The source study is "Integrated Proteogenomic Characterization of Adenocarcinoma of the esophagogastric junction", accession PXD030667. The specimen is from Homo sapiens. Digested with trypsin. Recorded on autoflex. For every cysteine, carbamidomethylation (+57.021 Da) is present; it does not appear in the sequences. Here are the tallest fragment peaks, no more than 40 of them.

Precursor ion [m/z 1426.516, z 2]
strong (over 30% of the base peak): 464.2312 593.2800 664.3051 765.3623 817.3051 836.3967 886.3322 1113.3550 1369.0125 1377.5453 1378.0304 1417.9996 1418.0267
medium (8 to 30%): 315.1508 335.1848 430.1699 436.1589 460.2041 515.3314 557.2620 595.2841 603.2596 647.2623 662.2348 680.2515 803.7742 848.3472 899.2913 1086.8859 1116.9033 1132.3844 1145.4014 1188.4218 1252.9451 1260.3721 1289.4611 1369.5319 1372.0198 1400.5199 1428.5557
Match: NYAESDHS(+79.97)EDEDNDNNSATAEESTK, leaning, 65% or NYAESDHSEDEDNDNNS(+79.97)ATAEESTK, doubtful, 20%
The site of the modification is ambiguous.
Protein: Arginine-glutamic acid dipeptide repeats protein (RERE, Q9P2R6); Taxon: Homo sapiens; Neutral mass: 2851.017 Da
Explained peaks (top candidate):
mz,ion
464.2312,y4
593.2800,y5
664.3051,y6
765.3623,y7
836.3967,y8
1086.8859,y19^2
680.2515,b6
817.3051,b7
1113.3550,b9
662.2348,b6-H2O
886.3322,b8-H3PO4
899.2913,b15-H2O^2
1377.5453,precursor-H3PO4^2
1417.9996,precursor-NH3^2